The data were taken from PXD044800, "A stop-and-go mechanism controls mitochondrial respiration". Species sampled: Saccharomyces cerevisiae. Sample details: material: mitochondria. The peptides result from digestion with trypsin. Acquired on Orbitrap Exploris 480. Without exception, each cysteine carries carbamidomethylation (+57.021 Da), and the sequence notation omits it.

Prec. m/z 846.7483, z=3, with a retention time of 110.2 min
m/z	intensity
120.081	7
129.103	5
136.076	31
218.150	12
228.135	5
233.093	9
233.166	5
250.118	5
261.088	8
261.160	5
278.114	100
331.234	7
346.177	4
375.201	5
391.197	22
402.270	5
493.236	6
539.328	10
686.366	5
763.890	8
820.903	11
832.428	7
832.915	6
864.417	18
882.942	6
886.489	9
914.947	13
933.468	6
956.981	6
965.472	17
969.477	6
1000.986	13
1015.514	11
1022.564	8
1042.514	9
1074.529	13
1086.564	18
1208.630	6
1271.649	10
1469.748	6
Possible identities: {"YNIFATTSGGGPTGQAESIM[Oxidation]HAIAK": "99%"}
PTMs: oxidation on M20 | Formula: C110H172N30O37S | Calculated mass: 2537.2220 Da | Matched intensity: 87% | Bond coverage: 18 of 24 | Protein: Small ribosomal subunit protein uS9m (MRPS9, P38120) | Protein positions: 209-233 | Protein's organism: Saccharomyces cerevisiae
Peak labels: Imm-F = 120.081; y1-H2O = 129.103; Imm-Y = 136.076; y2 = 218.150; NI internal = 228.135; IF-CO internal = 233.166; a2 = 250.118; b2-NH3 = 261.088; IF internal = 261.160; b2 = 278.114; y3 = 331.234; NIF internal = 375.201; b3 = 391.197; y4 = 402.270; y5 = 539.328; y6 = 686.366; y15++ = 763.890; y17++ = 820.903; y18-CH4SO++ = 832.428; y18++ = 864.417; y8 = 886.489; y19++ = 914.947; y20-CH4SO++ = 933.468; y20++ = 965.472; y21++ = 1000.986; y9 = 1015.514; y10-CH4SO = 1022.564; y22++ = 1074.529; y10 = 1086.564; y12 = 1271.649; y14 = 1469.748